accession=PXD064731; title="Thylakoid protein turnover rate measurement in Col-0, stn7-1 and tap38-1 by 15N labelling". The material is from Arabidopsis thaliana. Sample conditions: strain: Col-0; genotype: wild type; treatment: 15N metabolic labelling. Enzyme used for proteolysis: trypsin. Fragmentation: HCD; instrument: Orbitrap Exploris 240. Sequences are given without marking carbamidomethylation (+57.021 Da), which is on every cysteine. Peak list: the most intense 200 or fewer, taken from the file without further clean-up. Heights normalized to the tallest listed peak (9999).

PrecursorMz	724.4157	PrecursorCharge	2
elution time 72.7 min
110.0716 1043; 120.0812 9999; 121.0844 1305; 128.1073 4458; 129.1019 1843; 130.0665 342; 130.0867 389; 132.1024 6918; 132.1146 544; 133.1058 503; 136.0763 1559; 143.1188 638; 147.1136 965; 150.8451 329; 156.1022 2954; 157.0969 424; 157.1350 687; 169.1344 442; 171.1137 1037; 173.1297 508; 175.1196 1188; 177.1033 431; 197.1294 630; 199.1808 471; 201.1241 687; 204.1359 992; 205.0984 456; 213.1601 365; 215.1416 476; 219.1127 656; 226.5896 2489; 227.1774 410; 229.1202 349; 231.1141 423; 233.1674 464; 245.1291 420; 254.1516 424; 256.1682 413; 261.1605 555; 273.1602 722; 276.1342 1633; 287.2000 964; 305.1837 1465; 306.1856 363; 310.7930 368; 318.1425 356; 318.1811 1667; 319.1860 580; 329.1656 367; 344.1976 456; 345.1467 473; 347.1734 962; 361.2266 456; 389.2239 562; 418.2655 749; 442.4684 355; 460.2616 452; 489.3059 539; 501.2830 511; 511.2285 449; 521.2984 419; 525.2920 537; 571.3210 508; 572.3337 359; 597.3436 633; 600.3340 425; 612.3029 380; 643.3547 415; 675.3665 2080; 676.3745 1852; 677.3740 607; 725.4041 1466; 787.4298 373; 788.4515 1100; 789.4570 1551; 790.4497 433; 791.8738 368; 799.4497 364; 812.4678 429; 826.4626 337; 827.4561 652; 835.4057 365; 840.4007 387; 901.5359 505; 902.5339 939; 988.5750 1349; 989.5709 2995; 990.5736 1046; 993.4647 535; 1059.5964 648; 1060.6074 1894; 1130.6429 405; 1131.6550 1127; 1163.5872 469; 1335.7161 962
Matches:
* IGFAASLLGEALTGK: very strong, 99%
PTMs: none
Monoisotopic mass: 1446.8082 Da
Precursor mass error: +5.9 ppm
Explained intensity: 39%
Bonds covered: 12 of 14
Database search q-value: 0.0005
Order taken from the database: I1-G2, G9-E10
Fragment ions:
120.0812	imm. F
121.0844	imm. F isotope
129.1019	y1-H2O+
130.0867	y1-NH3+
143.1188	a2+
147.1136	y1+
171.1137	b2+
204.1359	y2+
276.1342	int(GFA)
305.1837	y3+
306.1856	y3+ isotope
318.1811	b3+
319.1860	b3+ isotope
347.1734	int(GFAA)
361.2266	a4+
389.2239	b4+
418.2655	y4+
460.2616	b5+
489.3059	y5+
521.2984	y11-H2O++
600.3340	y6-H2O+
675.3665	y7+
676.3745	y7+ isotope
677.3740	y7+ 2nd isotope
788.4515	y8+
812.4678	b9-H2O+
901.5359	y9+
988.5750	y10+
1059.5964	y11+
1130.6429	y12+